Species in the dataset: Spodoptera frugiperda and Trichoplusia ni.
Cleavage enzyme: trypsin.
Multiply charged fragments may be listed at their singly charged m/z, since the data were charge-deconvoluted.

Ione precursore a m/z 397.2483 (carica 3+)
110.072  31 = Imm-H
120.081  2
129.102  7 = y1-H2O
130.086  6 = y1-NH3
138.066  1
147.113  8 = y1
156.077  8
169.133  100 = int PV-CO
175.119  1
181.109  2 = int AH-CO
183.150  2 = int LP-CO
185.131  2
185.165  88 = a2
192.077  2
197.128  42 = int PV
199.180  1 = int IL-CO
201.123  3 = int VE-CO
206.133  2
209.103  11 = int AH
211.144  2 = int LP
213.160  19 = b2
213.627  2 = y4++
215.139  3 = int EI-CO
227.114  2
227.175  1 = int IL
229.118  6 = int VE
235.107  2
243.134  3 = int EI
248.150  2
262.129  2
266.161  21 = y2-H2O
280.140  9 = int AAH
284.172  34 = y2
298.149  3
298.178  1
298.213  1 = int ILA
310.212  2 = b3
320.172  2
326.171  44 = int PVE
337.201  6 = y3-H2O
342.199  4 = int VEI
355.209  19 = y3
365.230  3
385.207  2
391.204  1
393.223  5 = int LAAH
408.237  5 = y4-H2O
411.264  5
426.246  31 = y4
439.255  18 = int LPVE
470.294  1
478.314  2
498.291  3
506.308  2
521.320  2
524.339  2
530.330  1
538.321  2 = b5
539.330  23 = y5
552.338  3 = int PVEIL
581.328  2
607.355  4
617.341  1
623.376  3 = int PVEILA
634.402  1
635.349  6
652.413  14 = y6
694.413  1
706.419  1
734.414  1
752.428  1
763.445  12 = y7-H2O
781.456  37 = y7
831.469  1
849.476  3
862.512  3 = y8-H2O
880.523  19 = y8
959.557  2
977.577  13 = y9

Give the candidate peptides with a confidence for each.
VLPVEILAAHK
Chance of being right: 0.99